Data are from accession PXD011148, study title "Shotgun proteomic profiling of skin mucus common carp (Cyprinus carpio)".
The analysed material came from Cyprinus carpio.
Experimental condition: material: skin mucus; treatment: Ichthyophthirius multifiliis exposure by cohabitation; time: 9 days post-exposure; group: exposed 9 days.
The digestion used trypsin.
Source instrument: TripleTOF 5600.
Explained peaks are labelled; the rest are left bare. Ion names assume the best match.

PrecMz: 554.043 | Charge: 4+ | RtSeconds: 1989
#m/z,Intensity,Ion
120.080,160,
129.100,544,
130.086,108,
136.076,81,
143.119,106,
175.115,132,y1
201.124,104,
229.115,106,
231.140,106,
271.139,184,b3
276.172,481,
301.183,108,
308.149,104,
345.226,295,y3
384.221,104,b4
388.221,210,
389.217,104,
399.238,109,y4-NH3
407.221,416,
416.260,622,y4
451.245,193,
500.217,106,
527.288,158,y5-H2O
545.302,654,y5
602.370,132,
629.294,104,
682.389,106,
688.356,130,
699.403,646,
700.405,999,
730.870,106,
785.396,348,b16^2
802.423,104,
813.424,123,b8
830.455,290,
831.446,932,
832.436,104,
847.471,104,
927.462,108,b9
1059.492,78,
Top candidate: AAQLKDEGNKALSAGDVEAAVR, strong
PTMs: none | Theoretical neutral mass: 2212.1448 Da | Matched intensity: 29% | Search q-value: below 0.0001 | Precursor neutral mass: 2212.143 Da | Residues whose order the peaks leave open: A1-Q3, K5-G8, K10-D16, A20-V21